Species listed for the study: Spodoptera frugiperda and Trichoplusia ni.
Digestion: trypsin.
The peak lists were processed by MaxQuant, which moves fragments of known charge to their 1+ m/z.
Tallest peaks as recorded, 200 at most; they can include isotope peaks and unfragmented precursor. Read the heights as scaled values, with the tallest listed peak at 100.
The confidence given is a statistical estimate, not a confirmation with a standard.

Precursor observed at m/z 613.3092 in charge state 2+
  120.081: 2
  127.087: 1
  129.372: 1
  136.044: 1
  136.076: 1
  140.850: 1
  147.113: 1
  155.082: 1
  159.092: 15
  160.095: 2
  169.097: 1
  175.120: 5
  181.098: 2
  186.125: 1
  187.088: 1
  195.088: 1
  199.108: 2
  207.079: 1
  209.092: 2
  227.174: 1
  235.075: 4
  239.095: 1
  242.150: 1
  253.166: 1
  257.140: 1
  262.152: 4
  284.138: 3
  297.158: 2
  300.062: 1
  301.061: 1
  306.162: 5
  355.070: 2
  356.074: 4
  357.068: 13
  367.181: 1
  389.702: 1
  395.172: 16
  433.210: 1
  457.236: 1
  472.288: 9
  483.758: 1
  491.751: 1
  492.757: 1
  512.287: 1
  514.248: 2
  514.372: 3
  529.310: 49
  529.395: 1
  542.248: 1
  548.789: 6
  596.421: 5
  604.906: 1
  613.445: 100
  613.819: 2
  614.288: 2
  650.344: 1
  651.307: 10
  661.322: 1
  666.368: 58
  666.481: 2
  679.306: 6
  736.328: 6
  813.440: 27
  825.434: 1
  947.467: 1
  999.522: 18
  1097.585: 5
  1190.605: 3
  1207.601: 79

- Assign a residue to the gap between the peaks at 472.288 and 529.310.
  It works out to 57.022, which fits glycine (G) (residue mass 57.021).

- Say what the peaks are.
  y1 +R = 175.120; y2 +S = 262.152; y4 +PI = 472.288; y5 +G = 529.310; y6 +H = 666.368; y7 +F = 813.440; y8 +W = 999.522; y9²⁺ +P = 548.789; y5-NH3 = 512.287; y8-NH3²⁺ = 491.751; b2-H2O = 209.092; b3-H2O = 395.172; b4-H2O = 542.248; b5-H2O = 679.306; b6-H2O = 736.328; a2 = 199.108; int. GP-CO = 127.087; int. GP = 155.082; int. HG = 195.088; int. PW = 284.138; immonium F = 120.081; immonium W = 159.092; immonium W 13C = 160.095

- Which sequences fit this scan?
  EPWFHGPISR (confident, 99%)

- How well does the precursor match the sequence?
  m/z (calc) = 613.3093; error = -0.1 ppm.